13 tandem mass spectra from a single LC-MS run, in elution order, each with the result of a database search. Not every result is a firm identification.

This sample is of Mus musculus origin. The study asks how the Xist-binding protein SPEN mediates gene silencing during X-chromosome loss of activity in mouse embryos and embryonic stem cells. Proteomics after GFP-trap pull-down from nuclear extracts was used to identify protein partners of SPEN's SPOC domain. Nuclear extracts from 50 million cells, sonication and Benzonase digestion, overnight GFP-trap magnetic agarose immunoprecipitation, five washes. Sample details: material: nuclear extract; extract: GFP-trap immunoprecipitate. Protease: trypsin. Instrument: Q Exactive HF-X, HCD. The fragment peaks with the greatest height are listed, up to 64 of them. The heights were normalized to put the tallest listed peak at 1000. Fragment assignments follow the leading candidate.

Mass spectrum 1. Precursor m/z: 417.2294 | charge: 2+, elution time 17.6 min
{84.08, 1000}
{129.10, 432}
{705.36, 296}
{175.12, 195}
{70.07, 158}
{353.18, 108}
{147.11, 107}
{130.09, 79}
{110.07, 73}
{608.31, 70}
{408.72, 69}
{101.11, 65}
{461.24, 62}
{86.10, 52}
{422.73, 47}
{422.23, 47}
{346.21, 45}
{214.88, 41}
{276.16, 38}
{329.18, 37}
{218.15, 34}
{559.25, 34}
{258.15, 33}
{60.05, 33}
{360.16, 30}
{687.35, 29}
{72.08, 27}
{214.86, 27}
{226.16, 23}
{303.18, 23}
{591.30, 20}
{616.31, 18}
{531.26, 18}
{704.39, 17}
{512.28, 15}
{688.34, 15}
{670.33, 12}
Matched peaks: {"147.11": "y1", "218.15": "y2", "346.21": "y3", "461.24": "y4", "608.31": "y5", "705.36": "y6", "353.18": "y6^2+", "226.16": "b2", "616.31": "b5", "687.35": "b6", "129.10": "y1-H2O", "130.09": "y1-NH3", "329.18": "y3-NH3", "688.34": "y6-NH3", "670.33": "b6-NH3", "101.11": "a1", "408.72": "precursor-NH3^2+", "360.16": "int PFD", "559.25": "int PFDQA", "70.07": "P immonium", "84.08": "K-NH3 immonium"}
Matches:
- KPFDQAK [very high, 99%]
Error: -0.1 ppm
Cleavages seen: 6 of 6

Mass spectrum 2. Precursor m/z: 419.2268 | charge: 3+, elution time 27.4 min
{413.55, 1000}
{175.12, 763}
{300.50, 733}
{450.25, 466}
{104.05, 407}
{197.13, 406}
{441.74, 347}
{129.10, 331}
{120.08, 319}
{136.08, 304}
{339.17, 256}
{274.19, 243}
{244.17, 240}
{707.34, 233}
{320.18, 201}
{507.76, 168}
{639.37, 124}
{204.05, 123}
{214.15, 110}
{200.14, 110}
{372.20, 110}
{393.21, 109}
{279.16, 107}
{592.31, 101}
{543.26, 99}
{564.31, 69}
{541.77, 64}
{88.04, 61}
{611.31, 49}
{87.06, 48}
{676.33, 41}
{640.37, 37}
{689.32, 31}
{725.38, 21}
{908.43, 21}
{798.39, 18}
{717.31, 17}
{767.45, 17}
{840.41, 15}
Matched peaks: {"175.12": "y1", "279.16": "y4^2+", "450.25": "y6^2+", "300.50": "y6^3+", "507.76": "y7^2+", "564.31": "y8^2+", "543.26": "b4", "441.74": "y6-NH3^2+", "339.17": "b3-H2O", "908.43": "b7-NH3", "214.15": "a2", "413.55": "precursor-NH3^3+", "88.04": "D immonium"}
Matches:
- QLDWRPERR [very high, 99%]
Error: +0.3 ppm
Cleavages seen: 6 of 8

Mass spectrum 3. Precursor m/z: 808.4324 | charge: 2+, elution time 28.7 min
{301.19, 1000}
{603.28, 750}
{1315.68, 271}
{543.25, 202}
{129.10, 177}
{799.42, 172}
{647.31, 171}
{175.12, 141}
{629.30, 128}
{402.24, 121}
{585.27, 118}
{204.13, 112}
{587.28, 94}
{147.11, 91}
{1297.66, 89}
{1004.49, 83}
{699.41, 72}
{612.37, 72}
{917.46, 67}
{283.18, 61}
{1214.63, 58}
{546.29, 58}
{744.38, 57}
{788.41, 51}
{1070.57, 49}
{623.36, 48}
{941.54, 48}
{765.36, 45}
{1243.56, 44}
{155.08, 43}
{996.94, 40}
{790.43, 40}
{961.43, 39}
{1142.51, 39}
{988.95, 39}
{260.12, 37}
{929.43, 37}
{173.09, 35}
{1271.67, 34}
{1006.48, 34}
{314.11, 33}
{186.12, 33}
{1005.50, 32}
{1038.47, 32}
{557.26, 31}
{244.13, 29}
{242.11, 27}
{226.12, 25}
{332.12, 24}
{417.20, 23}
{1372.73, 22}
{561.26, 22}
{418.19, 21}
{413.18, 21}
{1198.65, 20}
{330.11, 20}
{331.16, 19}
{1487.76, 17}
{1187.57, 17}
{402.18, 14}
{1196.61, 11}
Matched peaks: {"147.11": "y1", "204.13": "y2", "301.19": "y3", "402.24": "y4", "612.37": "y6", "699.41": "y7", "941.54": "y9", "1070.57": "y10", "1372.73": "y13", "1487.76": "y14", "744.38": "y14^2+", "244.13": "b2", "331.16": "b3", "418.19": "b4", "546.29": "b5", "788.41": "b7", "917.46": "b8", "1004.49": "b9", "1214.63": "b11", "1315.68": "b12", "129.10": "y1-H2O", "186.12": "y2-H2O", "283.18": "y3-H2O", "226.12": "b2-H2O", "1196.61": "b11-H2O", "1297.66": "b12-H2O", "799.42": "precursor-H2O^2+", "155.08": "int PG"}
Matches:
- KDSSKELESPLTPGK [very high, 99%]
Error: +2.3 ppm
Cleavages seen: 13 of 14

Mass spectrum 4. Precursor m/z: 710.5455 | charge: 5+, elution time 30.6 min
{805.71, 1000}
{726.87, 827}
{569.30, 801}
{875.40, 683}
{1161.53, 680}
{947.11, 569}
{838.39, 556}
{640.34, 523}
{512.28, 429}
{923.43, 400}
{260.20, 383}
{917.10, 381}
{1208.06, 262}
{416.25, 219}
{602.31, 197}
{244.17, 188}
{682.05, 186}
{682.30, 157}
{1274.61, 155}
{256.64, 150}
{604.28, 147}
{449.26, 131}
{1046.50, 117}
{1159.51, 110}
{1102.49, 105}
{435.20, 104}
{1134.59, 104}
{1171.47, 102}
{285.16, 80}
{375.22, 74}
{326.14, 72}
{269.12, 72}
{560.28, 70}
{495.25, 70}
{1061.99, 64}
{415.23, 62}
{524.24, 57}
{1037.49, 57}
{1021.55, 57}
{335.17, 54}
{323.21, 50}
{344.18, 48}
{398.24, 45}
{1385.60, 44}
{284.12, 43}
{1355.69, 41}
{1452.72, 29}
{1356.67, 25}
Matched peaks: {"244.17": "y2", "415.23": "y4", "512.28": "y5", "256.64": "y5^2+", "569.30": "y6", "285.16": "y6^2+", "640.34": "y7", "1134.59": "y13", "524.24": "b12^3+", "1208.06": "b20^2+", "805.71": "b20^3+", "495.25": "y5-NH3", "269.12": "int PGN", "326.14": "int GPGN"}
Matches:
- MEEEQRQRQEEPPPGPQRPDPPASAAAGPGNPK [low, 60%]
- anything else [low, 40%]
Apparently also in the isolation window: TLEENKEEEGPEPPKAEAQEGEPTAK (4+, m/z 710.09): b3 344.18, y4 416.25, y6 602.31, b9 1102.49, b10 1159.51, b12 1385.60

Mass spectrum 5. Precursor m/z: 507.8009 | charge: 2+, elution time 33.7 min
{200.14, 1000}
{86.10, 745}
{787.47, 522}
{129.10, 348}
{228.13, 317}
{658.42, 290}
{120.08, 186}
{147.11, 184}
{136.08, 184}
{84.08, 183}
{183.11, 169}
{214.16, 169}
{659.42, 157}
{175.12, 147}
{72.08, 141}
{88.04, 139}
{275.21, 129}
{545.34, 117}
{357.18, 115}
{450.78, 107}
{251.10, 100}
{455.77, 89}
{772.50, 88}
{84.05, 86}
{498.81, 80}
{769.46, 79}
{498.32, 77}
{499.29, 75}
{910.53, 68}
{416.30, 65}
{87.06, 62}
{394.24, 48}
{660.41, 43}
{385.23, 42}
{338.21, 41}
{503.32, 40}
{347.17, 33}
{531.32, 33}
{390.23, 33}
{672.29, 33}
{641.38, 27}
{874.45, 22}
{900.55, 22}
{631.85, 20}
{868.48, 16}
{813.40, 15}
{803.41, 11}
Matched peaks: {"147.11": "y1", "416.30": "y3", "545.34": "y4", "658.42": "y5", "787.47": "y6", "394.24": "y6^2+", "900.55": "y7", "450.78": "y7^2+", "228.13": "b2", "357.18": "b3", "868.48": "b7", "129.10": "y1-H2O", "769.46": "y6-H2O", "385.23": "y6-H2O^2+", "87.06": "a1", "200.14": "a2", "84.05": "E-H2O immonium", "84.08": "K-NH3 immonium", "86.10": "L/I immonium"}
Matches:
- NLEIERLK [very high, 99%]
Error: +0.3 ppm
Cleavages seen: 6 of 7

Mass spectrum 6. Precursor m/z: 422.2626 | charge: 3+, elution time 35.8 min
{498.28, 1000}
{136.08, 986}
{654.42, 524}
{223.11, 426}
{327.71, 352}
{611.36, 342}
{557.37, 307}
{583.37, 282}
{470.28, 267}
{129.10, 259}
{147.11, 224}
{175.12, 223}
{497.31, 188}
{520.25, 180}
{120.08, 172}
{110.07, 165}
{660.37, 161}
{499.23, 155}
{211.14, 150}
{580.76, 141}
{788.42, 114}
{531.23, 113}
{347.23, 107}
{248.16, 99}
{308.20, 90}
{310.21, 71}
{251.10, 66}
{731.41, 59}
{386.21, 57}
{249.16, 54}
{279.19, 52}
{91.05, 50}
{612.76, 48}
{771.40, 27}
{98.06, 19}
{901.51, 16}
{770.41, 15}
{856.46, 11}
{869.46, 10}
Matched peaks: {"147.11": "y1", "248.16": "y2", "347.23": "y3", "557.37": "y5", "279.19": "y5^2+", "654.42": "y6", "327.71": "y6^2+", "498.28": "b5", "611.36": "b6", "129.10": "y1-H2O", "470.28": "a5", "583.37": "a6", "308.20": "int IPP", "310.21": "int PIV"}
Matches:
- QRAAAIPPIVTK [very high, 99%]
Error: -0.3 ppm
Cleavages seen: 6 of 11

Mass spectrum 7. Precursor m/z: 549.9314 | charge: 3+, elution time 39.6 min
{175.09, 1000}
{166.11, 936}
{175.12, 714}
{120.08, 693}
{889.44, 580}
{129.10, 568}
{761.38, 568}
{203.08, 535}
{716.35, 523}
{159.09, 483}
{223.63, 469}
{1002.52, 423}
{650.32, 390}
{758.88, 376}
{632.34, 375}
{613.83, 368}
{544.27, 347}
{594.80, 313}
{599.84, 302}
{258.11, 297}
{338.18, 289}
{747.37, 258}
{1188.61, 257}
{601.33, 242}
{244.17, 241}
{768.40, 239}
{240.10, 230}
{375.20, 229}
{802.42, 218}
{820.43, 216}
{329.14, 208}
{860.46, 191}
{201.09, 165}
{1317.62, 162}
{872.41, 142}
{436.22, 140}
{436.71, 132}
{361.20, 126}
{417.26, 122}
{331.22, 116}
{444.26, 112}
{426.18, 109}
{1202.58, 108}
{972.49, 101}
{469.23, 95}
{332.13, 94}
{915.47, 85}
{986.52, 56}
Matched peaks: {"175.12": "y1", "375.20": "y3", "632.34": "y5", "761.38": "y6", "889.44": "y7", "1002.52": "y8", "1188.61": "y9", "594.80": "y9^2+", "758.88": "y12^2+", "203.08": "b2", "332.13": "b3", "872.41": "y7-NH3", "436.22": "y7-H2O^2+", "436.71": "y7-NH3^2+", "650.32": "y10-NH3^2+", "175.09": "a2", "201.09": "int AE", "240.10": "int EQ-H2O", "258.11": "int EQ", "329.14": "int AEQ", "159.09": "W immonium"}
Matches:
- MAEQWLQEKEAER [very high, 99%]
Error: +0.1 ppm
Cleavages seen: 10 of 12
Apparently also in the isolation window: RLFYSTFATDDRR (3+, m/z 549.95): y2 331.22, b3 417.26, b6 768.40, b7 915.47, b10 1202.58

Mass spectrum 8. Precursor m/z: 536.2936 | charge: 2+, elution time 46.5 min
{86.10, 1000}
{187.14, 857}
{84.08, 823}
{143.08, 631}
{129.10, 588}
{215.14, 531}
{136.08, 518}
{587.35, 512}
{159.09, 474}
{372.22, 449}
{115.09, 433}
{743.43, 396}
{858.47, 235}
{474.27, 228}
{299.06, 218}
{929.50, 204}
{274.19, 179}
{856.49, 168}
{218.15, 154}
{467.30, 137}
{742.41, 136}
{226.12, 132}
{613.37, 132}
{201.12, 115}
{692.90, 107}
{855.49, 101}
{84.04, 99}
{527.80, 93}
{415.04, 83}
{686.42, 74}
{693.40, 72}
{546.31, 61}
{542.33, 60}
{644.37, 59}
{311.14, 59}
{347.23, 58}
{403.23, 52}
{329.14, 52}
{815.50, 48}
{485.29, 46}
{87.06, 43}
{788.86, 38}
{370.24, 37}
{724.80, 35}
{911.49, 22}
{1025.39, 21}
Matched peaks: {"274.19": "y2", "403.23": "y3", "474.27": "y4", "587.35": "y5", "686.42": "y6", "372.22": "y7^2+", "858.47": "y8", "929.50": "y9", "143.08": "b2", "329.14": "b4", "911.49": "y9-H2O", "311.14": "b4-H2O", "115.09": "a2", "84.04": "E-H2O immonium", "86.10": "L/I immonium"}
Matches:
- AAADGVLAEVR [very high, 99%]
Error: +0.6 ppm
Cleavages seen: 8 of 10

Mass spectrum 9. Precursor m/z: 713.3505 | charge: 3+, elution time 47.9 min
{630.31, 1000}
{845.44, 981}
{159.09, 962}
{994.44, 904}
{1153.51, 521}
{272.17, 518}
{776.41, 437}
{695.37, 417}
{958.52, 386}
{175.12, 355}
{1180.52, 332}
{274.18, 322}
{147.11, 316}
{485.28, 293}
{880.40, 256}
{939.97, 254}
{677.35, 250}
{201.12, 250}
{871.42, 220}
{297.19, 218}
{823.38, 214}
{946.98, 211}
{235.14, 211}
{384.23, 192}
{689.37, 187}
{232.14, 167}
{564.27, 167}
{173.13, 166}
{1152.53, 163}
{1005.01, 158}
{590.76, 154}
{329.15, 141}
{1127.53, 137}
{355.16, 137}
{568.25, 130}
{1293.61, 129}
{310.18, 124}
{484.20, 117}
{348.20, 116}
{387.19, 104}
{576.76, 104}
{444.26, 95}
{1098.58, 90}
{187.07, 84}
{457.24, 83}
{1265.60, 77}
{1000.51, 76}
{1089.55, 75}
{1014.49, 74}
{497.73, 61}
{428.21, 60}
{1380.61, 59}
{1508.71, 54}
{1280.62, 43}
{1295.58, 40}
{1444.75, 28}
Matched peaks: {"147.11": "y1", "630.31": "y5", "845.44": "y7", "958.52": "y8", "201.12": "b2", "823.38": "b7", "880.40": "b8", "994.44": "b9", "497.73": "b9^2+", "1180.52": "b10", "590.76": "b10^2+", "1293.61": "b11", "387.19": "y3-H2O", "173.13": "a2", "1265.60": "a11", "355.16": "int PQE", "484.20": "int PQEE", "159.09": "W immonium"}
Matches:
- SLRDMGYGNWISKPQEEK [very high, 99%]
Error: +1.6 ppm
Cleavages seen: 8 of 17

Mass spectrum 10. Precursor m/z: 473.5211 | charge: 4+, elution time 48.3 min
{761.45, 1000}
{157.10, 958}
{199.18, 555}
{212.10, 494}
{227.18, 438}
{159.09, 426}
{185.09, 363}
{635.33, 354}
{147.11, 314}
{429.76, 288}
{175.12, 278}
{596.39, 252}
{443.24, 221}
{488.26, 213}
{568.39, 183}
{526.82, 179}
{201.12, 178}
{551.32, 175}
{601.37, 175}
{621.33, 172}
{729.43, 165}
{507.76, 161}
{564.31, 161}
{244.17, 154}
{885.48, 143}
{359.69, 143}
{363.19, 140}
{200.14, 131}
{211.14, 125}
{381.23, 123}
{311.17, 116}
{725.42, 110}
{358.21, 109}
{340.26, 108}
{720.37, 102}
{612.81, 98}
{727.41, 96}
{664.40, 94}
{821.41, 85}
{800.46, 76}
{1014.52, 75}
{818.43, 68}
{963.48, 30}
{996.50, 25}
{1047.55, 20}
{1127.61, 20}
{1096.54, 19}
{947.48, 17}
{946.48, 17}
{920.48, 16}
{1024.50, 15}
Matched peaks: {"147.11": "y1", "363.19": "y3", "727.41": "y6", "885.48": "y8", "443.24": "y8^2+", "1014.52": "y9", "507.76": "y9^2+", "1127.61": "y10", "564.31": "y10^2+", "621.33": "y11^2+", "227.18": "b2", "340.26": "b3", "996.50": "y9-H2O", "612.81": "y11-NH3^2+", "199.18": "a2", "311.17": "int PNV"}
Matches:
- IILPNVNLESAHVKSEK [very high, 99%]
Error: -1.1 ppm
Cleavages seen: 9 of 16

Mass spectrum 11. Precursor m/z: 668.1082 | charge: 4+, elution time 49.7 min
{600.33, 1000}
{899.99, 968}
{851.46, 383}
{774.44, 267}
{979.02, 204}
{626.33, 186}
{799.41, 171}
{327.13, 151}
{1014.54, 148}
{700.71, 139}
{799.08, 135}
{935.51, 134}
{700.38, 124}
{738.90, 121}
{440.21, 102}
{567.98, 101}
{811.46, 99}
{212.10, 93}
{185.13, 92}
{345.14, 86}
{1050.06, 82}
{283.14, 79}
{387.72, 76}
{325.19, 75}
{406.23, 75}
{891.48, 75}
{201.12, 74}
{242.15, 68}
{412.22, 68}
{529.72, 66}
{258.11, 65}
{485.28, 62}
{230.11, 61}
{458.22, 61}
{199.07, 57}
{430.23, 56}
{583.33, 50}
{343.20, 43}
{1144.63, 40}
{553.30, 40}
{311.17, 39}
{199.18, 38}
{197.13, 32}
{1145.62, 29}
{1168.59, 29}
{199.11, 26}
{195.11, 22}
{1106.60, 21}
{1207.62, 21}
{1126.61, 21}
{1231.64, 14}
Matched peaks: {"738.90": "y14^2+", "851.46": "y16^2+", "567.98": "y16^3+", "899.99": "y17^2+", "600.33": "y17^3+", "935.51": "y18^2+", "979.02": "y19^2+", "1014.54": "y20^2+", "1050.06": "y21^2+", "700.38": "y21^3+", "1106.60": "y22^2+", "258.11": "b3", "345.14": "b4", "458.22": "b5", "891.48": "y17-NH3^2+", "327.13": "b4-H2O", "440.21": "b5-H2O", "553.30": "b6-H2O", "230.11": "a3", "430.23": "a5", "185.13": "int LA", "195.11": "int PP", "201.12": "int SI", "242.15": "int AVA", "325.19": "int PGAV", "343.20": "int LAAS"}
Matches:
- GAESILAASAPPQHQERPGAVAIGSVR [high, 90%]
Error: -0.3 ppm
Cleavages seen: 10 of 26

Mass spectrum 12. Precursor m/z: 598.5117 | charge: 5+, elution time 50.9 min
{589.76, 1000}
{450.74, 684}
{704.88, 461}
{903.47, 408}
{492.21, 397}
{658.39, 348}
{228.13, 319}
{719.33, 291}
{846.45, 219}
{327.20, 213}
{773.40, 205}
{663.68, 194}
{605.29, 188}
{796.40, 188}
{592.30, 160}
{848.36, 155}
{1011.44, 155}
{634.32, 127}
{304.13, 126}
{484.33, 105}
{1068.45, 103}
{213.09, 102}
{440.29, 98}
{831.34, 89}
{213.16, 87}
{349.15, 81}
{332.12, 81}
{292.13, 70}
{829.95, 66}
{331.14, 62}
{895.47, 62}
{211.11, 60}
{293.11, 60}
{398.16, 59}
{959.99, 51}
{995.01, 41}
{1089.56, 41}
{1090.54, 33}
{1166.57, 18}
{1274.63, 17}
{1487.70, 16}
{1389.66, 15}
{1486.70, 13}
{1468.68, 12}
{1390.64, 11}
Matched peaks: {"450.74": "y8^2+", "592.30": "y11^2+", "704.88": "y13^2+", "773.40": "y14^2+", "829.95": "y15^2+", "895.47": "y16^2+", "995.01": "y18^2+", "663.68": "y18^3+", "228.13": "b2", "327.20": "b3", "440.29": "b4", "903.47": "b16^2+", "1166.57": "y11-NH3", "211.11": "b2-NH3", "213.09": "int PD", "213.16": "int VL", "331.14": "int AQM", "398.16": "int PDGQ"}
Matches:
- VQVLYPDGQAQMIHPKPADFRNPGPGR [high, 90%]
Error: +1.1 ppm
Cleavages seen: 10 of 26
Apparently also in the isolation window: SGFGGMSSPVIR (2+, m/z 597.80): b3 292.13, b4 349.15, y4 484.33, y6 658.39, y8 846.45

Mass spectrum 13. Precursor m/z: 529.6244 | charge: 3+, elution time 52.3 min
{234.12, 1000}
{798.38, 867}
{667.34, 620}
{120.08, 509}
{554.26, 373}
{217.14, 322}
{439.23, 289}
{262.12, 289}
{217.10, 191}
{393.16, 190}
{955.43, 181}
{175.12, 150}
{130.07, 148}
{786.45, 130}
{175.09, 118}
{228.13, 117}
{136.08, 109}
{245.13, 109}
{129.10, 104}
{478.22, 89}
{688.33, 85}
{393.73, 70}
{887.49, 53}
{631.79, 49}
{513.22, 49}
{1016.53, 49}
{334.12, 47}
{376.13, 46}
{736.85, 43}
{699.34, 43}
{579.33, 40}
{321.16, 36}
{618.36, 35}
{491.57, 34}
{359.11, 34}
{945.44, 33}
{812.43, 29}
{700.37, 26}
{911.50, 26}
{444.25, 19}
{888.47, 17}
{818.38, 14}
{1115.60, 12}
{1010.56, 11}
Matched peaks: {"618.36": "y5", "786.45": "y7", "393.73": "y7^2+", "887.49": "y8", "444.25": "y8^2+", "1016.53": "y9", "1115.60": "y10", "245.13": "b2", "700.37": "b6", "129.10": "y1-H2O", "217.14": "a2"}
Matches:
- MLLNVETPADVTRK [high, 90%]
Error: +1.0 ppm
Cleavages seen: 6 of 13
Apparently also in the isolation window: NFMIDTYR (2+, m/z 530.25): y1 175.12, b2 262.12, b3 393.16, y3 439.23, y4 554.26, y5 667.34, y6 798.38